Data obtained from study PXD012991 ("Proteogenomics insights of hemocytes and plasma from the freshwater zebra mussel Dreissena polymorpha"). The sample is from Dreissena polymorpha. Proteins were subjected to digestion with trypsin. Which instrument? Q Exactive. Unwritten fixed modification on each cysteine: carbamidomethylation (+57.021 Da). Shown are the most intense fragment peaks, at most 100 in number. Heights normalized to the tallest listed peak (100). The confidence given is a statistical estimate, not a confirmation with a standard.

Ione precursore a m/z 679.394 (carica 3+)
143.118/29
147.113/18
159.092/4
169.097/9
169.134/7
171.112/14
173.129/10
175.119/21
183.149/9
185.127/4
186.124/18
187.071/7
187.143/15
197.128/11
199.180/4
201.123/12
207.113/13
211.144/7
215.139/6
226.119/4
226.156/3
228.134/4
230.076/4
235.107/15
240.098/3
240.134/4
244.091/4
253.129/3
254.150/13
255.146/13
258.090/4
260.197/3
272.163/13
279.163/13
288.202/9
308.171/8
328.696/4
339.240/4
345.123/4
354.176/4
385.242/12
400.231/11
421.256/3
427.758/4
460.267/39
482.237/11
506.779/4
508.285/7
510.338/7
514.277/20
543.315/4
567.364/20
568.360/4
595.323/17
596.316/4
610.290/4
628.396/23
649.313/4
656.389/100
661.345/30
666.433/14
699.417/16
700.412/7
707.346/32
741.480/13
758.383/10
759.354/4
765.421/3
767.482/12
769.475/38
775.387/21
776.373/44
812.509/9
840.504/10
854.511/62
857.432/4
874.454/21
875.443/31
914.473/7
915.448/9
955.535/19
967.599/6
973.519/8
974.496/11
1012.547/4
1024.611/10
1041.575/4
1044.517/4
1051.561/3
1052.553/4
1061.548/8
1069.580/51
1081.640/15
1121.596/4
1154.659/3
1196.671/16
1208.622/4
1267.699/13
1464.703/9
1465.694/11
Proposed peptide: RFGVPVIADGGISTVGHIIK
P(correct): 0.99
Molecular formula: C93H154N26O25 | Explained intensity: 52% | Cleavages seen: 16 of 19 | Protein match: IMP dehydrogenase/GMP reductase domain-containing protein (DPMN_121150, A0A9D4GLV9) | Location: 149-168 | Order taken from the database: R1-V4
Assignments: 656.389 b6 | 854.511 y8 | 1069.580 b11 | 460.267 b4 | 769.475 b7 | 628.396 a6 | 567.364 y5 | 955.535 b9 | 147.113 y1 | 1196.671 y12 | 187.143 y3++ | 1081.640 y11 | 666.433 y6 | 254.150 internal-GVP | 1267.699 y13 | 741.480 a7 | 279.163 b5++ | 767.482 y7 | 385.242 b7++ | 201.123 internal-IS | 197.128 internal-VP | 173.129 internal-IS-CO | 1024.611 y10 | 840.504 b8 | 812.509 a8 | 308.171 internal-GHI | 510.338 y4 | 169.134 internal-VP-CO | 187.071 internal-AD | 967.599 y9 | 1012.547 b10 | 185.127 internal-IA | 427.758 y8++ | 228.134 internal-GGI | 244.091 internal-ADG | 328.696 b6++ | 230.076 internal-DGG | 1052.553 b11-NH3 | 506.779 b10++ | 1051.561 b11-H2O | 260.197 y2 | 421.256 internal-GHII
Looks chimeric with: GLTIGKPCSFVVNFNGAPR [z=3] - 171.112 b2 | 175.119 y1 | 272.163 b3 | 400.231 y4 | 514.277 y5 | 661.345 y6 | 775.387 y7 | 874.454 y8 | 914.473 b9 | 973.519 y9 | 1061.548 b10 | 1464.703 y13